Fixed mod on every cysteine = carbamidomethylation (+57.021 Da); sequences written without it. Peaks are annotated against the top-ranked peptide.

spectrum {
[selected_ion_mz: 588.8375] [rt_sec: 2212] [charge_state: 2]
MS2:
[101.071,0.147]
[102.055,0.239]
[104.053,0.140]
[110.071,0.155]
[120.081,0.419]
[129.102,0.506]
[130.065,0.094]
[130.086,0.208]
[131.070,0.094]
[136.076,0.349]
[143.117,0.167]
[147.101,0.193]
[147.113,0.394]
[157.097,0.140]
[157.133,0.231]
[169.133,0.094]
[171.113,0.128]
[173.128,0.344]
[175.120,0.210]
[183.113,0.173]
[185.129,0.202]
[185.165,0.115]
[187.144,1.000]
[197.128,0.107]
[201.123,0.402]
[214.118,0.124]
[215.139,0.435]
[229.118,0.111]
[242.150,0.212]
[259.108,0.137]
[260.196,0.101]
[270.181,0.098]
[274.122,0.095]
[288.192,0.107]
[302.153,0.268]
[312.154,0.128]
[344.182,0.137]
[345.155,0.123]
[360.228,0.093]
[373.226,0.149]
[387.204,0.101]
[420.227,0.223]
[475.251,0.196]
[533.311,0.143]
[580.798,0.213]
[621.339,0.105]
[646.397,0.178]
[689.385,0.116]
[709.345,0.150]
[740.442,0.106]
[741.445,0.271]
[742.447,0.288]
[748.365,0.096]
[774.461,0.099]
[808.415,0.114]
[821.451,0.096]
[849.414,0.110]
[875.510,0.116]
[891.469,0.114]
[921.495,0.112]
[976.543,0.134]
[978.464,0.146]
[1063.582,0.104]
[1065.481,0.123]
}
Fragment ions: 147.11 y1, 260.20 y2, 420.23 y3, 533.31 y4, 646.40 y5, 774.46 y6, 875.51 y7, 976.54 y8, 1063.58 y9, 201.12 b2, 129.10 y1-H2O, 130.09 y1-NH3, 183.11 b2-H2O, 173.13 a2, 387.20 int. LIC, 101.07 Q immonium
Shortlist:
1. LSTTQLICIK [very high, 99%]
Precursor error: +1.7 ppm; Explained intensity: 28%; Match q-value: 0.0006

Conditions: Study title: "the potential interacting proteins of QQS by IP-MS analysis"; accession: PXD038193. The sample derives from Arabidopsis thaliana. Sample conditions: material: anthers; time: flower stage 12-15; genotype: QQS overexpression (35S:QQS-GFP); extract: anti-GFP immunoprecipitation. Digestion enzyme: trypsin. Mass spectrometer LTQ, fragmentation HCD.